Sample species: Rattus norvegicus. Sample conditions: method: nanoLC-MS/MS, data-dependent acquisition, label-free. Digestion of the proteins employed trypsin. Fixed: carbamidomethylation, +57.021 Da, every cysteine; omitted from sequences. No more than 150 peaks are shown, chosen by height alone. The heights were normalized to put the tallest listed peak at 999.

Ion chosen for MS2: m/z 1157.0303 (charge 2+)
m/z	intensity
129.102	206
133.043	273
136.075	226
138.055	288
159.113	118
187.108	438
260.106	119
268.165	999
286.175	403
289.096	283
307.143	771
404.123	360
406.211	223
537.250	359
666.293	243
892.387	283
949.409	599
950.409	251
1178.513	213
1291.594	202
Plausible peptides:
1) VSVLCQDGYLTQGPEEMVCK | 0.99
Calculated mass: 2312.0487 Da
Precursor error: -1.1 ppm
Bond coverage: 10 of 19
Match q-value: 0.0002
Order taken from the database: V1-S2, L4-Y9, T11-Q12, P14-E15, C19-K20
Peaks accounted for: y1-H2O (129.102), C(cam) immonium (133.043), Y immonium (136.075), a2 (159.113), b2 (187.108), int. VC (260.106), b3-H2O (268.165), b3 (286.175), int. CQ (289.096), y2 (307.143), int. CQD (404.123), y3 (406.211), y4 (537.250), y5 (666.293), y7 (892.387), y8 (949.409), y8 isotope (950.409), y10 (1178.513), y11 (1291.594)